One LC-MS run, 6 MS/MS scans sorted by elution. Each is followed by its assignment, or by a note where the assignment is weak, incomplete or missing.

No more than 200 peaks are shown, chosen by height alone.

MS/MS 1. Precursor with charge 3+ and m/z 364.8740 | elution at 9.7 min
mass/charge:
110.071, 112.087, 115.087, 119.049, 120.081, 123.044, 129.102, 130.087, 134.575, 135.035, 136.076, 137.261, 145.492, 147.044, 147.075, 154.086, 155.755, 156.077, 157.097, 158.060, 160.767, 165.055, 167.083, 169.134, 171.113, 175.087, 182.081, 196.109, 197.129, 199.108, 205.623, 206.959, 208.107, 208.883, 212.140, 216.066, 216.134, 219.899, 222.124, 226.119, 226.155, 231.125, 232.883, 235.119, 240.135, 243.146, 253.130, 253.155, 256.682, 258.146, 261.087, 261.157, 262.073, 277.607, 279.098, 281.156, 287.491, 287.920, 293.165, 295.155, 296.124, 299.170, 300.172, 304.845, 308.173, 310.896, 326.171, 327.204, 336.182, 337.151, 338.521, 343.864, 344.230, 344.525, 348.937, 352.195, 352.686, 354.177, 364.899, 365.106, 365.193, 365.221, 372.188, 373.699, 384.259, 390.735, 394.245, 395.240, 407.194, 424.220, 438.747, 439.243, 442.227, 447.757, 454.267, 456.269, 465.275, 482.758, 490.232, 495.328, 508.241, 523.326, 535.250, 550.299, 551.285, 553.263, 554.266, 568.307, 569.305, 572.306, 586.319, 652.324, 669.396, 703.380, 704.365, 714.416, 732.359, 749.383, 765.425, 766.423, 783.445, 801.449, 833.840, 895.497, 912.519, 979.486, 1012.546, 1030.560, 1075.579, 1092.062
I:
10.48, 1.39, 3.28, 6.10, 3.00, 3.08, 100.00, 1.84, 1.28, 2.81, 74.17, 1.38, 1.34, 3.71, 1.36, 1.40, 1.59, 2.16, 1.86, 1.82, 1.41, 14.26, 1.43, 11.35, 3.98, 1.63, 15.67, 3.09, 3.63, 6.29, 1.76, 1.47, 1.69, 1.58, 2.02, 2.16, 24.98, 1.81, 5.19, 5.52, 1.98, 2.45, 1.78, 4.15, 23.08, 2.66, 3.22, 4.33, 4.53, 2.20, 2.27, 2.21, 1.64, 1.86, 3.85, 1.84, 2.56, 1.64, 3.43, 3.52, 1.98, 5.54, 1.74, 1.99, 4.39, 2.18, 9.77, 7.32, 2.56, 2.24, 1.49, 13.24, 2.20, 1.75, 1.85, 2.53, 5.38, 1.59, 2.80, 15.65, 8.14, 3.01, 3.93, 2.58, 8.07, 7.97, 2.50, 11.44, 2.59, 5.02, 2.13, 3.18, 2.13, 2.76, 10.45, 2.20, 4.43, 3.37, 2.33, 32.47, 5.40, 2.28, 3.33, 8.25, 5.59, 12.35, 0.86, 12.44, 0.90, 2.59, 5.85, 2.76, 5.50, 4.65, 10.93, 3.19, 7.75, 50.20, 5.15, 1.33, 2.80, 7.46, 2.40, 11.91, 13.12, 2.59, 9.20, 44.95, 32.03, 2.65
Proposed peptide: KSKPVEKNY
Assignment confidence: secure, 99%
Runners-up: n/a
Explained peaks:
imm. Y: 136.076
y1: 182.081
b2-NH3: 199.108
b4-H2O(2+): 212.140
b2: 216.134
y2-NH3: 279.098
y7(3+): 293.165
y2: 296.124
int(PVE): 326.171
b3-NH3: 327.204
b3: 344.230
int(EKN-H2O): 354.177
int(EKN): 372.188
b7-NH3(2+): 390.735
y3-NH3: 407.194
y3: 424.220
y7(2+): 439.243
b8-NH3(2+): 447.757
int(KPVE): 454.267
b8(2+): 456.269
y8(2+): 482.758
b5-NH3: 523.326
y4-H2O: 535.250
y4: 553.263
y4 13C: 554.266
int(PVEKN): 568.307
int(PVEKN) 13C: 569.305
y5: 652.324
b6: 669.396
y6-NH3: 732.359
y6: 749.383

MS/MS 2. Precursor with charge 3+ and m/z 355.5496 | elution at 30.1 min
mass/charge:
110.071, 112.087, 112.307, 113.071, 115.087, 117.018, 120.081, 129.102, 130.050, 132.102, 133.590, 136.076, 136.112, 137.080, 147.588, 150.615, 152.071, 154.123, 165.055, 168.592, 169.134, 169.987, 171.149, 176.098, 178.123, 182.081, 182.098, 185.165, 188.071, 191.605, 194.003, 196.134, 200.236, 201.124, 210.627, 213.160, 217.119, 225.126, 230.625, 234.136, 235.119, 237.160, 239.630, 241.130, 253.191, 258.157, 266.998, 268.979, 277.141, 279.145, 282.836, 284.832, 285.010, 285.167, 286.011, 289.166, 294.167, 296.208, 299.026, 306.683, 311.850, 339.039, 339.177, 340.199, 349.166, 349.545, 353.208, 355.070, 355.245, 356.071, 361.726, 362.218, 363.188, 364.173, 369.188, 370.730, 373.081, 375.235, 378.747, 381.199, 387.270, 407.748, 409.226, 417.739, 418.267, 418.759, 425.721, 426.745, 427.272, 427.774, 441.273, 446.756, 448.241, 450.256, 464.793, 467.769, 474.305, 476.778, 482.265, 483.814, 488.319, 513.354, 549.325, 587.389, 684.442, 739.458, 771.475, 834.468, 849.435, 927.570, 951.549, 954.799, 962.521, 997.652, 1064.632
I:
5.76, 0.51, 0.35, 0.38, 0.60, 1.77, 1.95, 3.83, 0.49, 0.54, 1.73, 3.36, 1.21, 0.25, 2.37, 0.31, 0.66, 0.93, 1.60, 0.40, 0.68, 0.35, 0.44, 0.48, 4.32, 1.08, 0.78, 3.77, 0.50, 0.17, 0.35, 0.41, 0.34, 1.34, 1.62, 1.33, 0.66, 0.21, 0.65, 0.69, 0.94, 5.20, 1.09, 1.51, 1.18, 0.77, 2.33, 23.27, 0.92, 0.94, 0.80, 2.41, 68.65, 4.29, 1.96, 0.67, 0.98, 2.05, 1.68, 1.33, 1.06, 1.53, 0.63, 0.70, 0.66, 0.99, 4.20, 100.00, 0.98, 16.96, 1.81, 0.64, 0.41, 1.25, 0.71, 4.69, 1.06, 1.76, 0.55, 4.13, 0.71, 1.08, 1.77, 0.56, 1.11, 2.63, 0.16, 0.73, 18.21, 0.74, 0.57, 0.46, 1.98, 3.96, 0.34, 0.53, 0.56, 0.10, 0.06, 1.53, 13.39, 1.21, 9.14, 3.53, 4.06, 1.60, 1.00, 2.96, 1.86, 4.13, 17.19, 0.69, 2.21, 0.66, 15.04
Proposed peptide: HRSPVTRVI
Assignment confidence: secure, 99%
Runners-up: n/a
Explained peaks:
imm. H: 110.071
imm. R-NH3: 112.087
y1: 132.102
b2(2+): 147.588
b3-H2O(2+): 182.098
y2-H2O: 213.160
b4-H2O(2+): 230.625
b4(2+): 239.630
b2-NH3: 277.141
b5(2+): 289.166
b2: 294.167
precursor-H2O(3+): 349.545
a3: 353.208
b3-H2O: 363.188
b3-NH3: 364.173
b3: 381.199
y3: 387.270
b7-NH3(2+): 409.226
b7(2+): 417.739
y4: 488.319
y5: 587.389
y6: 684.442
y7: 771.475
b7: 834.468
y8: 927.570
precursor: 1064.632

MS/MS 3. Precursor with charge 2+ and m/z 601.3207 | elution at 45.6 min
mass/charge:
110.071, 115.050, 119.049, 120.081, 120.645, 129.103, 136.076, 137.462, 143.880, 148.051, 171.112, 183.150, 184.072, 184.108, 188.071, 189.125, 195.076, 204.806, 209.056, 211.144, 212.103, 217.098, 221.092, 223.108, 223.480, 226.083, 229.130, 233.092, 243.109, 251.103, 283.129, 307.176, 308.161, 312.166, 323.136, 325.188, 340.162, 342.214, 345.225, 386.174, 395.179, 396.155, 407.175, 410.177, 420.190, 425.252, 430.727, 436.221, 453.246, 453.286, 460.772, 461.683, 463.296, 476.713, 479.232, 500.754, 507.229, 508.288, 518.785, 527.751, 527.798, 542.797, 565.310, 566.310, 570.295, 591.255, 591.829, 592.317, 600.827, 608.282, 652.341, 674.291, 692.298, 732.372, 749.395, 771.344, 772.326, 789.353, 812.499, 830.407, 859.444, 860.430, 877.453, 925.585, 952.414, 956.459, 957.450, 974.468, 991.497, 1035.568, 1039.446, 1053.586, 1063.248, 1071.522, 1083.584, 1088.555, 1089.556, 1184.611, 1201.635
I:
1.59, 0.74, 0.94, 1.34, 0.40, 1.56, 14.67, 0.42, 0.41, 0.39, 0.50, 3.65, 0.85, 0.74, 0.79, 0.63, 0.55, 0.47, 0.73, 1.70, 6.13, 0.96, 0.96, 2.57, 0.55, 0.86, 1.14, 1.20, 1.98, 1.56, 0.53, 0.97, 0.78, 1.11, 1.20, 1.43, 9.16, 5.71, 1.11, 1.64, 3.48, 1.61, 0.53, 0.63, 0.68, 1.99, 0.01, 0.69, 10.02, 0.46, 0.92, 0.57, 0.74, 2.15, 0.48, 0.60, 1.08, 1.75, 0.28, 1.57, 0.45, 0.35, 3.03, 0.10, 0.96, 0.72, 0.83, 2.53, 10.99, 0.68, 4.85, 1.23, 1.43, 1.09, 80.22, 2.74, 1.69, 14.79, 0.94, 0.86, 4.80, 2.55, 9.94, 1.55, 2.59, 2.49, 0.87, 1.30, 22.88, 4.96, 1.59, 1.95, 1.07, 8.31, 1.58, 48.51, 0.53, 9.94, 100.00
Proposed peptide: LPNQPSGYRVA
Assignment confidence: secure, 99%
Runners-up: n/a
Explained peaks:
imm. Y: 136.076
y2-H2O: 171.112
a2: 183.150
int(PN-CO): 184.108
y2: 189.125
b2: 211.144
int(PN): 212.103
int(GY): 221.092
int(NQ): 243.109
b3-H2O: 307.176
b3-NH3: 308.161
b3: 325.188
int(PNQ): 340.162
y3: 345.225
a4: 425.252
b4-NH3: 436.221
b4: 453.246
y4: 508.288
y5: 565.310
y5 13C: 566.310
precursor-H2O(2+): 592.317
y6: 652.341
y7-NH3: 732.372
y7: 749.395
y8-H2O: 859.444
y8-NH3: 860.430
y8: 877.453
y9-NH3: 974.468
y9: 991.497
y10-NH3: 1071.522
y10: 1088.555
y10 13C: 1089.556
precursor: 1201.635
Likely interfering peptide: YSYPTGNHTY/2 at m/z 601.76, with b2 251.103, y2 283.129, y3 420.190, y5 591.255, y6 692.298, y7 789.353, y8 952.414, y9 1039.446

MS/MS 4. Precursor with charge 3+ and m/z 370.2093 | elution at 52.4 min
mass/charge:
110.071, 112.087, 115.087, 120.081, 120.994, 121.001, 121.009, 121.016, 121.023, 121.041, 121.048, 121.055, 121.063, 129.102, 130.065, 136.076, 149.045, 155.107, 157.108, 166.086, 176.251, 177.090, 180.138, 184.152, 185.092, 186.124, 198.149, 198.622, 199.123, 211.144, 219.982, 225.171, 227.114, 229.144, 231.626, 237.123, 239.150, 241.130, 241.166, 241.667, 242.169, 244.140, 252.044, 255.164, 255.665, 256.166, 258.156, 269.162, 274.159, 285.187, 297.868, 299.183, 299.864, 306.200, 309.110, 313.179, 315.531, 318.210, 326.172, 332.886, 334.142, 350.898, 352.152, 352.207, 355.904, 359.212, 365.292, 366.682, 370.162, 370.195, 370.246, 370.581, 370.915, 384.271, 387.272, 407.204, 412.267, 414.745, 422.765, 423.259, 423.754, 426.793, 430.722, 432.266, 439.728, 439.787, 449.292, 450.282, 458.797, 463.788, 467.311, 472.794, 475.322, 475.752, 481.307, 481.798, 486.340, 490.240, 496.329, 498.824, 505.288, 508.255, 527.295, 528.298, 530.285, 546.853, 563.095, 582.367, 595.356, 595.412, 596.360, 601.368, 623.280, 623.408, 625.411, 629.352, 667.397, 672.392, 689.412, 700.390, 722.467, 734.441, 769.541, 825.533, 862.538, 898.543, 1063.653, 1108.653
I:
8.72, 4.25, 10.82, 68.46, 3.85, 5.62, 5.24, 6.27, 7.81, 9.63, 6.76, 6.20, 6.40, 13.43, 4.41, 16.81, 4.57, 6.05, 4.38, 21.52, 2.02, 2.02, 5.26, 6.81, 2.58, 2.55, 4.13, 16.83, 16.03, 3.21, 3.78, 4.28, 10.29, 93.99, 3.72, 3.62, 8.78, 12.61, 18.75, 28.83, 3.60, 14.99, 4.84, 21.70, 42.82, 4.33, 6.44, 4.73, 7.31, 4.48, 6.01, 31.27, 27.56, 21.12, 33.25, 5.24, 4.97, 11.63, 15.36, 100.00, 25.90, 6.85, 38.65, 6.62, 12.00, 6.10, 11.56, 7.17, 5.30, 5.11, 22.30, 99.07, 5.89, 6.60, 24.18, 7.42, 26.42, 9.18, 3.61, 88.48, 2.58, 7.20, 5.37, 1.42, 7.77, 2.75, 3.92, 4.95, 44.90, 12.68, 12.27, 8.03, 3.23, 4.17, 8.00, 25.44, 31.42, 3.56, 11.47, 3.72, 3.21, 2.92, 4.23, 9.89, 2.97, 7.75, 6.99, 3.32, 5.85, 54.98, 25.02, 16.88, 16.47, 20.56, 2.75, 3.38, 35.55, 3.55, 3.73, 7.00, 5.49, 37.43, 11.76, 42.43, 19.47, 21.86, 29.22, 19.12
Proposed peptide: SRYTDVRLV
Assignment confidence: probable, 90%
Runners-up: n/a
Explained peaks:
imm. R-NH3: 112.087
imm. Y: 136.076
b2-NH3: 227.114
b2: 244.140
y3: 387.272
b3: 407.204
b7-H2O(2+): 430.722
b7(2+): 439.728
y4: 486.340
b4-H2O: 490.240
b4: 508.255
y5: 601.368
b5: 623.280

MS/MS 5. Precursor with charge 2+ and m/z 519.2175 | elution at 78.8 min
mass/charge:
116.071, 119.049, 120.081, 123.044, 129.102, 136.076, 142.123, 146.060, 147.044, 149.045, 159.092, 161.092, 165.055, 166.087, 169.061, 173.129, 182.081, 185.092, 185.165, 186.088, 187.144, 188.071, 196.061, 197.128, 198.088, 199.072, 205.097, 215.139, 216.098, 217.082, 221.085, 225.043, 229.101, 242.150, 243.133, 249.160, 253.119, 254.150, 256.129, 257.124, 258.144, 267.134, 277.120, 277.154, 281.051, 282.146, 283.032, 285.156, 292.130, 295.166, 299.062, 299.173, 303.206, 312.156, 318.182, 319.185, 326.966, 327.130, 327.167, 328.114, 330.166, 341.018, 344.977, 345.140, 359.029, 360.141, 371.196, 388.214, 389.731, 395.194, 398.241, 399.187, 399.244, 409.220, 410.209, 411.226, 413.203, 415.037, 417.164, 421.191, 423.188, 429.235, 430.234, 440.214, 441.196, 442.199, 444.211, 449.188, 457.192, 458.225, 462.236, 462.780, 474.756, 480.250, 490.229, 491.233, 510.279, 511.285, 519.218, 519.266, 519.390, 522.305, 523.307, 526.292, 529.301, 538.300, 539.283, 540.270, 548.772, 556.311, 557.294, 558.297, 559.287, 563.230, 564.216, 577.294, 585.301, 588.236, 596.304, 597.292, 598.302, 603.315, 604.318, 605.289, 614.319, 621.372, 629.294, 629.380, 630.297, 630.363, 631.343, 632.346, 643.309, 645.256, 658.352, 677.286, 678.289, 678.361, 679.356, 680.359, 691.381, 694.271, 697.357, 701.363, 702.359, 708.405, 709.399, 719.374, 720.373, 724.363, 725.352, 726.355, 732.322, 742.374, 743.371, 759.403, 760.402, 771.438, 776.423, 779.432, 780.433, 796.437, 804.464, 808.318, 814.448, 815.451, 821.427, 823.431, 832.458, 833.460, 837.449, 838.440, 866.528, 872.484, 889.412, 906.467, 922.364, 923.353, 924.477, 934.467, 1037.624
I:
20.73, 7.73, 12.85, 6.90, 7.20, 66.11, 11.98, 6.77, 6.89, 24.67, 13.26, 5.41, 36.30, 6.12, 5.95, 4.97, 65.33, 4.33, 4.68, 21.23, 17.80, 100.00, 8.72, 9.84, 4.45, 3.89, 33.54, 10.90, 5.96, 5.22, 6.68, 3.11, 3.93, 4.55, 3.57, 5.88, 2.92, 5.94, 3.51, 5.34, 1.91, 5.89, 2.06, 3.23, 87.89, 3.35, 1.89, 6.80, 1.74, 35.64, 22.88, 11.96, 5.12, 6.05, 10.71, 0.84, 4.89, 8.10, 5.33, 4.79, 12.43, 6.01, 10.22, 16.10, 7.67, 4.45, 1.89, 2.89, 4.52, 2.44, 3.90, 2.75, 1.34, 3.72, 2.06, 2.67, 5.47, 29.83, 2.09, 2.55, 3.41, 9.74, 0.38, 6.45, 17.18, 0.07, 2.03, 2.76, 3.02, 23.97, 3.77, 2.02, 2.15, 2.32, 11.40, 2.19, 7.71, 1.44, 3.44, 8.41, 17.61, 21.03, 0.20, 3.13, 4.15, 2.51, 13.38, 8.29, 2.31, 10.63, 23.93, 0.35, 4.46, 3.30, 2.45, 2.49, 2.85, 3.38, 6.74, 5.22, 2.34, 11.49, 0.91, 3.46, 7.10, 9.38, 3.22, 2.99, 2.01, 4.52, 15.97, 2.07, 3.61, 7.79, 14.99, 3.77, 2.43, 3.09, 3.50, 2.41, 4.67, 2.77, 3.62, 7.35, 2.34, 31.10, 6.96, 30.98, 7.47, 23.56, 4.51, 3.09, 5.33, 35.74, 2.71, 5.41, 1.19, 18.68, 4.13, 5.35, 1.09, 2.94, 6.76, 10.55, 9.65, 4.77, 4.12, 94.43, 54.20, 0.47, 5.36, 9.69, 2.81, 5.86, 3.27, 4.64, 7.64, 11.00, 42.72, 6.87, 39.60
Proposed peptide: MPMPMGYNP
Assignment confidence: uncertain, 55%
Runners-up: n/a
Explained peaks:
y1: 116.071
imm. Y: 136.076
b2: 229.101
b3: 360.141
b4: 457.192
precursor(2+): 519.218
y5-NH3: 564.216
b5: 588.236
b6: 645.256
b7: 808.318
b8: 922.364

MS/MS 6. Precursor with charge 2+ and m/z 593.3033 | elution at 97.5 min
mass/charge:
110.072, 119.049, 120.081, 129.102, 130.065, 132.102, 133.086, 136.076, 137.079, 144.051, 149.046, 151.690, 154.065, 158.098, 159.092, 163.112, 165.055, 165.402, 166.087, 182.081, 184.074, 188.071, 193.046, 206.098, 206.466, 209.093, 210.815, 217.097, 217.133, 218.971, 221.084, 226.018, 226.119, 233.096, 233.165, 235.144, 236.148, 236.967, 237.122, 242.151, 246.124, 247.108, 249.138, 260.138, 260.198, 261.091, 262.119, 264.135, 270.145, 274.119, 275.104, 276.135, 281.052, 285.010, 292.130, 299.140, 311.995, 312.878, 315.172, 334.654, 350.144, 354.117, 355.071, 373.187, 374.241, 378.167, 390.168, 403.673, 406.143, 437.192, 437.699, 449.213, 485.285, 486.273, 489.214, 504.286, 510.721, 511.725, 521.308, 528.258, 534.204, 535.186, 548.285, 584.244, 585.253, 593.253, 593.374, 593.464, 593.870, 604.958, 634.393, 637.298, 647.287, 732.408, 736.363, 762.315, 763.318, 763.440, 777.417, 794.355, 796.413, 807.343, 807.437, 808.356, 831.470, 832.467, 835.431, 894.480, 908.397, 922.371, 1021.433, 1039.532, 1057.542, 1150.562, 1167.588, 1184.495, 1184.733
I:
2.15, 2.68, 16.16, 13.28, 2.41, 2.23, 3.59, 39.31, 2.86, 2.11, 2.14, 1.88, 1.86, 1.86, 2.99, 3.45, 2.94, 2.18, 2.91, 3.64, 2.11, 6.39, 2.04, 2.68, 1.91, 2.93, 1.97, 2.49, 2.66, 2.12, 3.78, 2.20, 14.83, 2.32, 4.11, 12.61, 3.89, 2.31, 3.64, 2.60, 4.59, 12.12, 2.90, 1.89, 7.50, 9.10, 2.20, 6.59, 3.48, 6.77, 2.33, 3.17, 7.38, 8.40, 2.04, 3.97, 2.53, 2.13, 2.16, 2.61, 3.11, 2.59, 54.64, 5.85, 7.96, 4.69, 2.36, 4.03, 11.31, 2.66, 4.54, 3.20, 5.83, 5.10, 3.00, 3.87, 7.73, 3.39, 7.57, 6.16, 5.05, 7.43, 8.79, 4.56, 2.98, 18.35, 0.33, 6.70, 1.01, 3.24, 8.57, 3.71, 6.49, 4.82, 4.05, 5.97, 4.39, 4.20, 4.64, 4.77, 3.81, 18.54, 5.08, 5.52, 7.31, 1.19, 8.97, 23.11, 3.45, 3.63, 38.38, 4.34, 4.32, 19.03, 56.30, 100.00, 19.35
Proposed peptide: QYMELFNKI
Assignment confidence: secure, 99%
Runners-up: n/a
Explained peaks:
imm. F: 120.081
y1: 132.102
imm. Y: 136.076
imm. Y 13C: 137.079
y2: 260.198
a2: 264.135
b2-H2O: 274.119
b2-NH3: 275.104
b2: 292.130
y3: 374.241
b3-NH3: 406.143
y4-NH3: 504.286
y4: 521.308
b4-H2O: 534.204
b4-NH3: 535.186
y5: 634.393
b5-H2O: 647.287
y6: 763.440
b6-H2O: 794.355
y7: 894.480
b7-H2O: 908.397
y8-H2O: 1039.532
y8: 1057.542

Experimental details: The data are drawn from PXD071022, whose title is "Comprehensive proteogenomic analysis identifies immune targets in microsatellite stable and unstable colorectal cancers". Sample origin: Homo sapiens. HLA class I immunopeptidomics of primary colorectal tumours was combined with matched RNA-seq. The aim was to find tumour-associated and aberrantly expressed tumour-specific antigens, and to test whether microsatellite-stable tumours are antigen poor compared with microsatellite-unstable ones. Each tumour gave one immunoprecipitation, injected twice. Frozen tumour tissue was homogenised and lysed in CHAPS. MHC I complexes were immunoprecipitated with W6/32, eluted with acid and peptides desalted on C18 stage tips. Runs used a nanoLC Aurora 25 cm C18 column with a 106 min gradient on an Orbitrap Ascend in DDA mode. Experimental condition: material: primary tumor tissue (colon); clinical group: colorectal adenocarcinoma; extract: HLA class I peptides (W6/32 immunoprecipitation). Prep note: protease digestion skipped. The measurements were made on Orbitrap Ascend.